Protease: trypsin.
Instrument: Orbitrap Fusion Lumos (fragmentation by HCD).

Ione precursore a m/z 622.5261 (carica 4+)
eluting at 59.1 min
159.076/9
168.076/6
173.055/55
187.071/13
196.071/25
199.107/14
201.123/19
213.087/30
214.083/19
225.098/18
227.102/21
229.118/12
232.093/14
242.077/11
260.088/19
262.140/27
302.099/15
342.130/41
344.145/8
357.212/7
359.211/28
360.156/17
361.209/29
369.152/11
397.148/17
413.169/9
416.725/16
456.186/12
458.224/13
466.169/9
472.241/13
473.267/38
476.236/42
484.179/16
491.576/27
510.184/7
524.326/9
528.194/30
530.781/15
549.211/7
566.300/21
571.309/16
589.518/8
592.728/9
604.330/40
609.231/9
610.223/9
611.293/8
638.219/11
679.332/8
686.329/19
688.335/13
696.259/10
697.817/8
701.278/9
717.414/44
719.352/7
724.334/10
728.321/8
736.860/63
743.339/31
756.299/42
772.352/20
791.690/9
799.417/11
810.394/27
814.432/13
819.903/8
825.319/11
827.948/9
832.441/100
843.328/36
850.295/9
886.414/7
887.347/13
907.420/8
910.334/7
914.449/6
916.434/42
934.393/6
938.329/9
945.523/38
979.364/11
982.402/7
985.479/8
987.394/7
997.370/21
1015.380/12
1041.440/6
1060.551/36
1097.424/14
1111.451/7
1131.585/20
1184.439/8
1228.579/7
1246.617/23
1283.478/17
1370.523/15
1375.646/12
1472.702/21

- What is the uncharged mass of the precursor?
  That works out to 2486.075 Da: (m/z − 1.00728) × 4.

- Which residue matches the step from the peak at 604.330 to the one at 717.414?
  Spacing 113.084 -> leucine or isoleucine (L/I), residue mass 113.084.

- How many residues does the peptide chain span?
  23 amino acid residues.

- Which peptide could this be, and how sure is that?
  DGSGDSHPDFPEDADIDLKDVDK (99%)

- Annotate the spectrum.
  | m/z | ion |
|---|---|
| 832.441 | y7+ |
| 736.860 | y13++ |
| 173.055 | b2+ |
| 717.414 | y6+ |
| 916.434 | y16++ |
| 476.236 | y4+ |
| 342.130 | int PED |
| 604.330 | y5+ |
| 473.267 | y8++ |
| 945.523 | y8+ |
| 1060.551 | y9+ |
| 743.339 | y20+++ |
| 213.087 | int PD |
| 528.194 | int PEDAD |
| 361.209 | y3+ |
| 359.211 | y6++ |
| 262.140 | y2+ |
| 491.576 | y13+++ |
| 810.394 | y14++ |
| 1246.617 | y11+ |
| 997.370 | b10-H2O+ |
| 227.102 | int PE |
| 566.300 | y10++ |
| 1472.702 | y13+ |
| 772.352 | y21+++ |
| 1131.585 | y10+ |
| 201.123 | int DI-CO |
| 260.088 | b3+ |
| 225.098 | int SH |
| 397.148 | int GDSH |
| 360.156 | int PDF |
| 416.725 | y7++ |
| 530.781 | y9++ |
| 302.099 | int DAD |
| 199.107 | int PE-CO |
| 232.093 | a3+ |
| 688.335 | y12++ |
| 814.432 | y7-H2O+ |
| 472.241 | int DLKD |
| 187.071 | int DA |
| 458.224 | y4-H2O+ |
| 229.118 | int DI |
| 1015.380 | b10+ |
| 242.077 | b3-H2O+ |
| 638.219 | b7-H2O+ |
| 724.334 | y19+++ |
| 159.076 | int DA-CO |
| 850.295 | b9-H2O+ |
| 701.278 | int PDFPED |
| 413.169 | int PEDA |
| 611.293 | y16+++ |
| 344.145 | int DID |
| 679.332 | y12-H2O++ |
| 357.212 | int DLK |

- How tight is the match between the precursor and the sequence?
  m/z (calc) = 622.5253; error = +1.3 ppm.